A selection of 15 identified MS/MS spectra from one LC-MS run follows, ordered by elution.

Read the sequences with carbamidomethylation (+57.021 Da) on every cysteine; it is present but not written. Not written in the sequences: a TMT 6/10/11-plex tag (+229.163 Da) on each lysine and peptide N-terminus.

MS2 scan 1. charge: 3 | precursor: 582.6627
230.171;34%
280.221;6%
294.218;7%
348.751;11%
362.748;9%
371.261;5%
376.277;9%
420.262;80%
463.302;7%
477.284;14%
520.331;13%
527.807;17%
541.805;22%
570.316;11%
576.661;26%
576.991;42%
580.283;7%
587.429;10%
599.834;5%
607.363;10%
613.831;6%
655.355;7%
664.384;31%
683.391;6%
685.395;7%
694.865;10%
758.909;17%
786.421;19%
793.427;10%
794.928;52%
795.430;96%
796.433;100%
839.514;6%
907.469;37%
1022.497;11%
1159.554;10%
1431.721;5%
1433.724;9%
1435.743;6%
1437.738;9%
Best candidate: KHDNEGSGSK (prob. 99%)
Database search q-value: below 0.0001 | Protein match: X-ray repair cross-complementing protein 6 (XRCC6, P12956) | Residues: 544-553 | Precursor neutral mass: 1744.966 Da
Fragment annotation:
376.277 y1
520.331 y3
607.363 y4
664.384 y5
793.427 y6
907.469 y7
1022.497 y8
1159.554 y9
580.283 y9²⁺
587.429 b1
294.218 b1²⁺
362.748 b2²⁺
839.514 b3
420.262 b3²⁺
477.284 b4²⁺
541.805 b5²⁺
570.316 b6²⁺
613.831 b7²⁺
576.661 precursor-H2O³⁺
576.991 precursor-NH3³⁺
230.171 intact tag

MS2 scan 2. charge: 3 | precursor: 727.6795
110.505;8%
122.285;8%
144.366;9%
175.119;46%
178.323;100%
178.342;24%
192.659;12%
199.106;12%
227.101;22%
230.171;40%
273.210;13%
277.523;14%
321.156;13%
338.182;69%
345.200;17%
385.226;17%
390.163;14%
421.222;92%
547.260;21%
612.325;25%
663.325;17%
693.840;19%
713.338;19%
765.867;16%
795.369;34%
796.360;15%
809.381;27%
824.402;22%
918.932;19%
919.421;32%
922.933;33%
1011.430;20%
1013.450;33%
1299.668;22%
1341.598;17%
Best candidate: DGARPDVTESESGSPEYR (prob. 90%)
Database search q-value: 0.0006 | Precursor neutral mass: 2180.017 Da
Fragment annotation:
175.119 y1
338.182 y2
795.369 y7
1011.430 y9
918.932 y17²⁺
345.200 b1
421.222 b6²⁺
693.840 b11²⁺
765.867 b13²⁺
809.381 b14²⁺
321.156 y2-NH3
547.260 y4-NH3
612.325 b4-NH3
824.402 b6-NH3
199.106 int(PE-CO)
227.101 int(PE)
230.171 intact tag

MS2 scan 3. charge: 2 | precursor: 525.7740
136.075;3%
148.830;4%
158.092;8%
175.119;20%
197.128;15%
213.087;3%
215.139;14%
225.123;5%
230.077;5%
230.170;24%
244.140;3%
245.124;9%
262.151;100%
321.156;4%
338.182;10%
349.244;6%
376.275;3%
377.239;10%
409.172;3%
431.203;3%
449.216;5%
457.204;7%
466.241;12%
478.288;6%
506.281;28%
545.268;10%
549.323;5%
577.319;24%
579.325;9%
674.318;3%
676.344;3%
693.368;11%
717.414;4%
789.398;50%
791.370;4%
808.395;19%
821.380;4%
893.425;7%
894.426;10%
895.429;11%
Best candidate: FEAPDSR (prob. 99%)
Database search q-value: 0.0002 | Protein match: Protein KTI12 homolog (KTI12, Q96EK9) | Residues: 216-222 | Precursor neutral mass: 1049.533 Da
Fragment annotation:
175.119 y1
262.151 y2
545.268 y5
377.239 b1
506.281 b2
577.319 b3
789.398 b5
158.092 y1-NH3
244.140 y2-H2O
245.124 y2-NH3
457.204 y4-NH3
349.244 a1
478.288 a2
549.323 a3
213.087 int(PD)
230.170 intact tag

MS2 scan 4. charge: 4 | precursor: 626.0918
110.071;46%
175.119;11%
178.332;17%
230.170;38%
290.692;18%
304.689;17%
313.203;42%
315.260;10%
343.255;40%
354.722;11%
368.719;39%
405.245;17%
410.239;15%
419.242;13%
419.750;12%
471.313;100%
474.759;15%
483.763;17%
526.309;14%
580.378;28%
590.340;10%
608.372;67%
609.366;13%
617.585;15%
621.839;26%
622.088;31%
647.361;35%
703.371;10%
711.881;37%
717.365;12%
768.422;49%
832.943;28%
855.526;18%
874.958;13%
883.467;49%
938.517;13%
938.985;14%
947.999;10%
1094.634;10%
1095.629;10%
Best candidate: LQHQTELENQLEYNKR (prob. 99%)
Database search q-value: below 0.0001 | Protein match: Serine/threonine-protein kinase TAO3 (TAOK3, Q9H2K8) | Residues: 677-692 | Precursor neutral mass: 2500.338 Da
Fragment annotation:
175.119 y1
405.245 y4²⁺
938.517 y5
526.309 y6²⁺
590.340 y7²⁺
647.361 y8²⁺
711.881 y9²⁺
768.422 y10²⁺
832.943 y11²⁺
883.467 y12²⁺
343.255 b1
471.313 b2
608.372 b3
304.689 b3²⁺
368.719 b4²⁺
419.242 b5²⁺
483.763 b6²⁺
703.371 y9-NH3²⁺
874.958 y12-NH3²⁺
938.985 y13-NH3²⁺
410.239 b5-H2O²⁺
474.759 b6-H2O²⁺
717.365 b10-NH3²⁺
315.260 a1
580.378 a3
621.839 precursor-NH3⁴⁺
110.071 immonium H
230.170 intact tag
622.088 precursor-NH3⁴⁺ iso1

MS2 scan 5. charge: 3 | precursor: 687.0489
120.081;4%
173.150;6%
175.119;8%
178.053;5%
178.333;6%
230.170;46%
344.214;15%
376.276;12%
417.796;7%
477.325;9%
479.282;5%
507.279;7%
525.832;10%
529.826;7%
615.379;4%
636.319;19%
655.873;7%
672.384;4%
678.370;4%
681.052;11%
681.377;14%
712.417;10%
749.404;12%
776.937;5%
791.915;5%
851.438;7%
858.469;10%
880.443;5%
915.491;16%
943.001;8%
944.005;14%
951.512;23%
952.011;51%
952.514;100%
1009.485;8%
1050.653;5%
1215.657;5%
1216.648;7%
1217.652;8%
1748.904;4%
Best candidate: NYELMESEKTK (prob. 99%)
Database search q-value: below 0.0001 | Protein match: Erlin-2 (ERLIN2, O94905) | Residues: 182-192 | Precursor neutral mass: 2058.125 Da
Fragment annotation:
376.276 y1
477.325 y2
417.796 y3²⁺
1050.653 y5
525.832 y5²⁺
655.873 y7²⁺
712.417 y8²⁺
776.937 y9²⁺
858.469 y10²⁺
344.214 b1
507.279 b2
636.319 b3
749.404 b4
880.443 b5
1009.485 b6
791.915 b9²⁺
479.282 a2
681.052 precursor-H2O³⁺
681.377 precursor-NH3³⁺
230.170 intact tag

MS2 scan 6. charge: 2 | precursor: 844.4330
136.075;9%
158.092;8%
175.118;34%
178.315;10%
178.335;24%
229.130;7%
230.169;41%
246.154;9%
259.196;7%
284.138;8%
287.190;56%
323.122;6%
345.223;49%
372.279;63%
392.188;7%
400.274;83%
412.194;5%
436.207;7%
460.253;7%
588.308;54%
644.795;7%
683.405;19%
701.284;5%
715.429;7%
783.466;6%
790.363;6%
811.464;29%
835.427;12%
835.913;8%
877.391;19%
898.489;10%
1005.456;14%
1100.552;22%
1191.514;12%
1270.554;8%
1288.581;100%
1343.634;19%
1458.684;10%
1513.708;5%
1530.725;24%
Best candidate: GLPWQSSDQDVAR (prob. 99%)
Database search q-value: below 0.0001 | Protein match: Epithelial splicing regulatory protein 2 (ESRP2, Q9H6T0) | Residues: 263-275 | Precursor neutral mass: 1686.851 Da
Fragment annotation:
175.118 y1
246.154 y2
345.223 y3
460.253 y4
588.308 y5
790.363 y7
877.391 y8
1005.456 y9
1288.581 y11
644.795 y11²⁺
287.190 b1
400.274 b2
683.405 b4
811.464 b5
898.489 b6
1100.552 b8
1343.634 b10
158.092 y1-NH3
229.130 y2-NH3
259.196 a1
372.279 a2
783.466 a5
835.427 precursor-H2O²⁺
835.913 precursor-NH3²⁺
284.138 int(PW)
412.194 int(PWQ)
701.284 int(PWQSSD)
230.169 intact tag

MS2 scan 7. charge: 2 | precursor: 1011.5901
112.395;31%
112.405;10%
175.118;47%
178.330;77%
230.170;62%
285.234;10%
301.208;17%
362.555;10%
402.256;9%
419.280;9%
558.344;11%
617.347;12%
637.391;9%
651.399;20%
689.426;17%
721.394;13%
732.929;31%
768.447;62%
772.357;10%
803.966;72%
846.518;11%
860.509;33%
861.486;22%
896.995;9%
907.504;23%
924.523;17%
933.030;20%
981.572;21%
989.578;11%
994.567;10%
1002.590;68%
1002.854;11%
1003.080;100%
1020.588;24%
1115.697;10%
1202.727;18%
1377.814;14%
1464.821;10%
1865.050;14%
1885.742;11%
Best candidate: ATNEKLSVYAALQR (prob. 99%)
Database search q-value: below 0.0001 | Protein match: Plectin (PLEC, Q15149) | Residues: 2842-2855 | Precursor neutral mass: 2021.166 Da
Fragment annotation:
175.118 y1
558.344 y5
721.394 y6
907.504 y8
1020.588 y9
1377.814 y10
689.426 y10²⁺
861.486 y13²⁺
301.208 b1
402.256 b2
1002.590 b5
1115.697 b6
1202.727 b7
651.399 b8²⁺
1464.821 b9
732.929 b9²⁺
768.447 b10²⁺
803.966 b11²⁺
860.509 b12²⁺
924.523 b13²⁺
1003.080 precursor-NH3²⁺
230.170 intact tag

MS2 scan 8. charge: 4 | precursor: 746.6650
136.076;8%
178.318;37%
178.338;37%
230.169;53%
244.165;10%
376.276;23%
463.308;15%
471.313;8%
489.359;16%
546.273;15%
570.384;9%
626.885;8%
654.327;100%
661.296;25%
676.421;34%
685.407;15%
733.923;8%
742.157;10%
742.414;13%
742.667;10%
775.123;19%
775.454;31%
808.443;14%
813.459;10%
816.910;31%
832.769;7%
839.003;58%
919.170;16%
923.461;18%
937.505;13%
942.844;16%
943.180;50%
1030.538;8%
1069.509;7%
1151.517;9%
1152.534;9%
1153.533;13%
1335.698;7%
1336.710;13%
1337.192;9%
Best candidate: GGSDDSSKDPIDVNYEKLK (prob. 99%)
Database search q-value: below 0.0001 | Protein match: Poly [ADP-ribose] polymerase 1 (PARP1, P09874) | Residues: 780-798 | Precursor neutral mass: 2982.631 Da
Fragment annotation:
376.276 y1
489.359 y2
626.885 y6²⁺
676.421 y7²⁺
733.923 y8²⁺
839.003 y10²⁺
775.123 y14³⁺
813.459 y15³⁺
546.273 b4
661.296 b5
654.327 b9²⁺
816.910 b12²⁺
923.461 b14²⁺
1069.509 b16²⁺
742.157 precursor-H2O⁴⁺
742.414 precursor-NH3⁴⁺
136.076 immonium Y
230.169 intact tag
742.667 precursor-NH3⁴⁺ iso1
775.454 y14³⁺ iso1

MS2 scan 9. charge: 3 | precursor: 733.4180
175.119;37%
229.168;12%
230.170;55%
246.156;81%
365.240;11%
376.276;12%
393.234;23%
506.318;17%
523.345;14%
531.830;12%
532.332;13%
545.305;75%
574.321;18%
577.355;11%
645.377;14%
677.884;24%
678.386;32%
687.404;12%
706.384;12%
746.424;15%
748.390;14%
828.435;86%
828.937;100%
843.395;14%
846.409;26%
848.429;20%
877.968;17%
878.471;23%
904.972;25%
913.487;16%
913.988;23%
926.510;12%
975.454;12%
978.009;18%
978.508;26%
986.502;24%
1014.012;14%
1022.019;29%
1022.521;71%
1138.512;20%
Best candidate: STVQTITVGGVSTSQFK (prob. 90%)
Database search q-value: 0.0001 | Protein match: Protein lin-54 homolog (LIN54, Q6MZP7) | Residues: 321-337 | Precursor neutral mass: 2197.232 Da
Fragment annotation:
376.276 y1
523.345 y2
926.510 y6
645.377 b4
746.424 b5
506.318 y2-NH3
230.170 intact tag
Looks chimeric with: YLAEKYEWDVAEAR/3 at m/z 734.39, with y1 175.119, y2 246.156, y5 545.305, b3 577.355, y7 846.409, y8 975.454, y9 1138.512

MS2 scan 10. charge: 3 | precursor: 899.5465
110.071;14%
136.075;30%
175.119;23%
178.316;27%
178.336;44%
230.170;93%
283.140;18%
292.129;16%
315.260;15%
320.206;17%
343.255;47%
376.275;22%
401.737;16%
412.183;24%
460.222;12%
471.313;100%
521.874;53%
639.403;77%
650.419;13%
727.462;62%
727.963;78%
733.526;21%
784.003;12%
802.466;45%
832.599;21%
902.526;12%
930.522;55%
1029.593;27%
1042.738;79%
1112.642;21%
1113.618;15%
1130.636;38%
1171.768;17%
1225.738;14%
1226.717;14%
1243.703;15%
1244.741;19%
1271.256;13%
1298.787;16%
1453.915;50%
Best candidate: LQPAYQVTLPGQEPIVKK (prob. 99%)
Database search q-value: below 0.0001 | Protein match: Eukaryotic translation initiation factor 2D (EIF2D, P41214) | Residues: 468-485 | Precursor neutral mass: 2695.618 Da
Fragment annotation:
376.275 y1
733.526 y2
832.599 y3
1042.738 y5
521.874 y5²⁺
1171.768 y6
650.419 y7²⁺
1453.915 y9
727.462 y9²⁺
784.003 y10²⁺
343.255 b1
471.313 b2
639.403 b4
802.466 b5
930.522 b6
1029.593 b7
1130.636 b8
1112.642 b8-H2O
1113.618 b8-NH3
315.260 a1
902.526 a6
283.140 int(PGQ)
292.129 int(YQ)
412.183 int(PGQE)
460.222 int(QPAY)
136.075 immonium Y
230.170 intact tag
727.963 y9²⁺ iso1

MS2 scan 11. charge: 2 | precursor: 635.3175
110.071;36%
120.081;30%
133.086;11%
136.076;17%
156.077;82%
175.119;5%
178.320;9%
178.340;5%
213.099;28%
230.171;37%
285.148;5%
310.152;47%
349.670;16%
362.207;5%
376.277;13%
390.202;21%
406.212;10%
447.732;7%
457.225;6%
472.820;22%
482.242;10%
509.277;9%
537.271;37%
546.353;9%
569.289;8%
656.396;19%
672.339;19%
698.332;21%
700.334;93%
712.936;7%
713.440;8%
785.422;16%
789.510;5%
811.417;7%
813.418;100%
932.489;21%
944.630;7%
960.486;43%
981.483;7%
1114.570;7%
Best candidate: CFYLFPGH (prob. 99%)
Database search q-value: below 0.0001 | Protein match: Caspase-1 (CASP1, P29466) | Residues: 397-404 | Precursor neutral mass: 1268.620 Da
Fragment annotation:
156.077 y1
213.099 y2
310.152 y3
457.225 y4
390.202 b1
537.271 b2
700.334 b3
813.418 b4
960.486 b5
1114.570 b7
362.207 a1
509.277 a2
672.339 a3
785.422 a4
932.489 a5
110.071 immonium H
120.081 immonium F
136.076 immonium Y
230.171 intact tag
Looks chimeric with: HSDELTSLLGYFPNKK/4 at m/z 634.86, with y1 376.277, b3 569.289, b4 698.332, b5 811.417, y4 944.630

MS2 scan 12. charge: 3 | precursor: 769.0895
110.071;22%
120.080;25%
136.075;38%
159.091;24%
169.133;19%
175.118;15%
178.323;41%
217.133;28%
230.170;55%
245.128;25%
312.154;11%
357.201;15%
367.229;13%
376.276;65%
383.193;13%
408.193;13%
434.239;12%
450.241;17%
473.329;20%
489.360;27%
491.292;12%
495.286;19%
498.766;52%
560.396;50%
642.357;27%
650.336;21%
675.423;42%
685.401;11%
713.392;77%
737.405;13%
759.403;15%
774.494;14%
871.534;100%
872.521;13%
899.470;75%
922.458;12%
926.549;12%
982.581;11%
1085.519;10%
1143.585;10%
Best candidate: HQFAWPFYQPVDAIK (prob. 99%)
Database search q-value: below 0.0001 | Protein match: Bromodomain-containing protein 3 (BRD3, Q15059) | Residues: 53-67 | Precursor neutral mass: 2304.247 Da
Fragment annotation:
376.276 y1
489.360 y2
560.396 y3
675.423 y4
774.494 y5
367.229 b1
495.286 b2
642.357 b3
713.392 b4
357.201 b4²⁺
899.470 b5
450.241 b5²⁺
498.766 b6²⁺
1143.585 b7
982.581 y7-NH3
685.401 a4
217.133 int(PF-CO)
245.128 int(PF)
312.154 int(PVD)
383.193 int(PVDA)
408.193 int(PFY)
110.071 immonium H
120.080 immonium F
136.075 immonium Y
159.091 immonium W
230.170 intact tag

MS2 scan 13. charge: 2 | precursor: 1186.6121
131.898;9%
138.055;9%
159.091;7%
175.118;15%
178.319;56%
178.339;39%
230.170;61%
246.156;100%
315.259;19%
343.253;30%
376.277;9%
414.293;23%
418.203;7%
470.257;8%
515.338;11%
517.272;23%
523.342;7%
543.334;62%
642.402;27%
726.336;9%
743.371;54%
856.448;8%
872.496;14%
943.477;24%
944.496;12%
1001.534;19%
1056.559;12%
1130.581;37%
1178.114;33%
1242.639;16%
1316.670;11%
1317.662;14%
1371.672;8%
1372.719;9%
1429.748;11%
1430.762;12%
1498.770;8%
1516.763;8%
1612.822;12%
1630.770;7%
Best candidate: LAEVTEEEWLSIPEVGDAR (prob. 99%)
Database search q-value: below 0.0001 | Protein match: Pre-mRNA-processing factor 6 (PRPF6, O94906) | Residues: 149-167 | Precursor neutral mass: 2371.210 Da
Fragment annotation:
175.118 y1
246.156 y2
418.203 y4
517.272 y5
743.371 y7
856.448 y8
943.477 y9
1056.559 y10
1242.639 y11
1371.672 y12
343.253 b1
414.293 b2
543.334 b3
642.402 b4
872.496 b6
1001.534 b7
1130.581 b8
1316.670 b9
1429.748 b10
1516.763 b11
726.336 y7-NH3
1498.770 b11-H2O
315.259 a1
515.338 a3
1178.114 precursor-NH3²⁺
159.091 immonium W
230.170 intact tag
1317.662 b9 iso1
1430.762 b10 iso1

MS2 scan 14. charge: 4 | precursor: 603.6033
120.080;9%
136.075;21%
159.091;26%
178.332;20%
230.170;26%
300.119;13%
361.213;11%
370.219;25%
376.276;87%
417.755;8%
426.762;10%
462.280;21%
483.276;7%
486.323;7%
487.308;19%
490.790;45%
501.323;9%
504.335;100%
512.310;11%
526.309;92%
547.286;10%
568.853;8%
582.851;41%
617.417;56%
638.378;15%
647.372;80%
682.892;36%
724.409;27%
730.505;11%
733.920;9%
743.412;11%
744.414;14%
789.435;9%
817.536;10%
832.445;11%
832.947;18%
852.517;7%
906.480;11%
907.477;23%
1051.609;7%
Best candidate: SALHTIAGALEATESLLQK (prob. 99%)
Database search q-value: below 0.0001 | Protein match: FIGNL1-interacting regulator of recombination and mitosis (FIRRM, Q9NSG2) | Residues: 806-824 | Precursor neutral mass: 2410.384 Da
Fragment annotation:
376.276 y1
504.335 y2
617.417 y3
730.505 y4
817.536 y5
501.323 b3
638.378 b4
370.219 b5²⁺
852.517 b6
426.762 b6²⁺
462.280 b7²⁺
490.790 b8²⁺
1051.609 b9
526.309 b9²⁺
582.851 b10²⁺
647.372 b11²⁺
682.892 b12²⁺
486.323 y2-H2O
487.308 y2-NH3
361.213 b5-H2O²⁺
417.755 b6-H2O²⁺
724.409 b13-H2O²⁺
832.445 b15-H2O²⁺
230.170 intact tag
832.947 b15-H2O²⁺ iso1

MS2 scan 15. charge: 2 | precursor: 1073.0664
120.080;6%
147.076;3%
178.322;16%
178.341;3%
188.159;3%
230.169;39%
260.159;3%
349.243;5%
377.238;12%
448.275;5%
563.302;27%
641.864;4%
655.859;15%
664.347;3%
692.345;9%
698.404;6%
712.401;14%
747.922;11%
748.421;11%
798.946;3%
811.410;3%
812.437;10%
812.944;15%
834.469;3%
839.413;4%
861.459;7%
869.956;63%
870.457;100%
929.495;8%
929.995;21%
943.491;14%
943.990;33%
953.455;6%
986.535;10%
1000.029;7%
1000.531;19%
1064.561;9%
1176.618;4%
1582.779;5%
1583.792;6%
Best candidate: FADEFNKLAEDFLQ (prob. 99%)
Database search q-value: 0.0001 | Protein match: Serine hydrolase BPHL (BPHL, Q86WA6) | Residues: 278-291 | Precursor neutral mass: 2144.118 Da
Fragment annotation:
147.076 y1
260.159 y2
377.238 b1
448.275 b2
563.302 b3
692.345 b4
839.413 b5
953.455 b6
655.859 b7²⁺
712.401 b8²⁺
747.922 b9²⁺
812.437 b10²⁺
869.956 b11²⁺
943.491 b12²⁺
1000.029 b13²⁺
349.243 a1
664.347 a4
1064.561 precursor-NH3²⁺
748.421 int(EFNK)
120.080 immonium F
230.169 intact tag
812.944 b10²⁺ iso1
870.457 b11²⁺ iso1

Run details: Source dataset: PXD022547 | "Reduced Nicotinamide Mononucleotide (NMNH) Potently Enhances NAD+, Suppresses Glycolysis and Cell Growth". The biological material was derived from Homo sapiens. Sample conditions: material: cultured cells. Proteins were subjected to digestion with trypsin. Instrument = Orbitrap Fusion Lumos; fragmentation = HCD.